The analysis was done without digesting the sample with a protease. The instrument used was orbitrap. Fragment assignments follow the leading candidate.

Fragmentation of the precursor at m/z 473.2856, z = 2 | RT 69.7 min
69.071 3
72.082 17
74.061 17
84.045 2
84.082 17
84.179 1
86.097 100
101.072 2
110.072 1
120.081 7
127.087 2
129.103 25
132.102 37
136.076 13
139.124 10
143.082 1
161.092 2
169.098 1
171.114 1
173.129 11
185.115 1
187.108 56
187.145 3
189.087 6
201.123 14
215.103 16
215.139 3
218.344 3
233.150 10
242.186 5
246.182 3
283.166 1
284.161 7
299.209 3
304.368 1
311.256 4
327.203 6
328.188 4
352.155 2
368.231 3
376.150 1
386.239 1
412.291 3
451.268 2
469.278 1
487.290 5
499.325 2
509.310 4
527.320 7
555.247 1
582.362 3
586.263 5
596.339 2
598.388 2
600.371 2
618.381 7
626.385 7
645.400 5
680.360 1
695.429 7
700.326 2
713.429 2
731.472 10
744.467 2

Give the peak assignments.
y1: 132.102
y2: 233.150
y6: 618.381
y7: 731.472
b2: 215.103
b3: 328.188
b5: 527.320
b6: 626.385
b7: 713.429
y2-18: 215.139
y6-18: 600.371
b5-18: 509.310
a2: 187.108
a5: 499.325
internal-ST-28: 161.092
internal-AV: 171.114
internal-ST: 189.087
internal-IK: 242.186
internal-KAV: 299.209
internal-KAVS: 386.239
internal-VIKA: 412.291
imm(V): 72.082
imm(T): 74.061
imm(K-17): 84.082
imm(L/I): 86.097

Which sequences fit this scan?
1. DVIKAVSTI, 0.99

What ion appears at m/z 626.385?
Peak m/z 626.385 -> b6: the first 6 residues (DVIKAV), charge 1+.

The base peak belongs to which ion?
m/z 86.097, ion imm(L/I), the immonium ion of leucine or isoleucine.